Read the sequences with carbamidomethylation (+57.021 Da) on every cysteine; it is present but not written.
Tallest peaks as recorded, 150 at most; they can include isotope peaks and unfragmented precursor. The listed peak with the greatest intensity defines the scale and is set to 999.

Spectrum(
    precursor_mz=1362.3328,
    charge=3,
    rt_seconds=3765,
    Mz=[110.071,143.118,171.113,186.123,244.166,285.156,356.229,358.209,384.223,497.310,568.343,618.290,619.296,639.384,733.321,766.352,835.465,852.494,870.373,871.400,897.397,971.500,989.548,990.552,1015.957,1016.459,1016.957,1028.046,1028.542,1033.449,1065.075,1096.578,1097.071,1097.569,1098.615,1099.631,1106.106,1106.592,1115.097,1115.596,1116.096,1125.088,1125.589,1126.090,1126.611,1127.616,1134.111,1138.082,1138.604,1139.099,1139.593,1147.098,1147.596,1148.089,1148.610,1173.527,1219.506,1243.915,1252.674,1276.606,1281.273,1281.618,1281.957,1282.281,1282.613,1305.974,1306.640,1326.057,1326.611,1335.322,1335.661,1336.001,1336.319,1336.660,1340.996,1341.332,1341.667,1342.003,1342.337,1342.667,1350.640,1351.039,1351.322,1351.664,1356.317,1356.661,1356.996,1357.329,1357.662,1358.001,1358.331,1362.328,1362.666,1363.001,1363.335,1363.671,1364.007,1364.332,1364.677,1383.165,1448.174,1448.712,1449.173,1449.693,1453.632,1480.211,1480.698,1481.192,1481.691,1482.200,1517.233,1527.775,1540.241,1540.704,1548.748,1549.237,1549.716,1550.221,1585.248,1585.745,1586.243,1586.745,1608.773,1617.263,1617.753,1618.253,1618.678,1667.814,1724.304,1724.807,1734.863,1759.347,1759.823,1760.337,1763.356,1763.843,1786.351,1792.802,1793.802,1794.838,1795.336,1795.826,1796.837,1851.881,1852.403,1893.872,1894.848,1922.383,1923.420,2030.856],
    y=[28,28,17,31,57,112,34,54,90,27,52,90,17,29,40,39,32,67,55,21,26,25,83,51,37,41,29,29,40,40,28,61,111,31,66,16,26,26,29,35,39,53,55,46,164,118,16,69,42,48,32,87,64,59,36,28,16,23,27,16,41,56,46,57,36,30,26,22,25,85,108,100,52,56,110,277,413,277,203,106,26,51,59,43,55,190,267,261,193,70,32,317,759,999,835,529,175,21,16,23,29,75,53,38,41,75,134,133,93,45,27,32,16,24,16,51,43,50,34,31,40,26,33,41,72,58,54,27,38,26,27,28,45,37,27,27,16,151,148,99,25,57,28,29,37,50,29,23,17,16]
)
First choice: GINVLAANVHHPVLGM(ox)TGSGIHTPLESFWYHDMENPK - 99%
PTMs: oxidation on M16
Molecular formula: C183H274N50O53S2
Error: +1.0 ppm
Cleavages seen: 21 of 36
Source protein: Biotinidase (BTD, P43251)
Residues: 293-329
Observed mass: 4083.977 Da
Order not shown by the fragments: G1-I2, N8-V9, P12-G20, P24-E26, S27-F28, M33-E34, P36-K37
Ion assignments: 1363.001 (parent+++ iso2); 1363.335 (parent+++ iso3); 1362.666 (parent+++ iso1); 1341.667 (parent-CH4SO+++ iso2); 1362.328 (parent+++); 1342.003 (parent-CH4SO+++ iso3); 1341.332 (parent-CH4SO+++ iso1); 1356.996 (parent-NH3+++ iso1); 1357.329 (parent-NH3+++ iso2); 1357.662 (parent-NH3+++ iso3); 1356.661 (parent-NH3+++); 1126.611 (b11); 1792.802 (y14); 1793.802 (y14 iso1); 1127.616 (b11 iso1); 285.156 (b3); 1097.071 (b22++ iso1); 1340.996 (parent-CH4SO+++); 1794.838 (y32++); 384.223 (b4); 618.290 (y5); 1147.098 (b23++); 989.548 (b10); 1480.211 (y26++); 1617.753 (y28++ iso1); 1138.082 (b23-H2O++); 852.494 (b9); 1098.615 (a11); 1147.596 (b23++ iso1); 1096.578 (b22++); 1148.089 (b23++ iso2); 1618.253 (y28++ iso2); 244.166 (y2); 1795.826 (y32++ iso2); 870.373 (y7); 1356.317 (parent-H2O+++); 358.209 (y3); 568.343 (b6); 990.552 (b10 iso1); 1549.237 (y27++ iso1); 1893.872 (y15); 1139.099 (b23-NH3++ iso1); 1138.604 (b23-NH3++); 1016.459 (y16++ iso1); 1453.632 (y11); 1617.263 (y28++); 1033.449 (y8); 1028.542 (b21++ iso1); 1586.243 (y28-CH4SO++ iso2); 733.321 (y6); 1015.957 (y16++); 356.229 (a4); 1585.248 (y28-CH4SO++); 835.465 (b9-NH3); 1139.593 (b23-NH3++ iso2); 1585.745 (y28-CH4SO++ iso1); 1097.569 (b22++ iso2); 1016.957 (y16++ iso2); 1028.046 (b21++); 639.384 (b7); 143.118 (a2); 1759.347 (y31++); 110.071 (Imm-H); 1667.814 (b31-H2O++); 497.310 (b5); 1586.745 (y28-CH4SO++ iso3); 971.500 (b20++); 1795.336 (y32++ iso1); 171.113 (b2); 619.296 (y5 iso1); 1219.506 (y9); 1548.748 (y27++); 1786.351 (y32-NH3++)

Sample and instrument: organism=Homo sapiens. The experiment used HCD for fragmentation.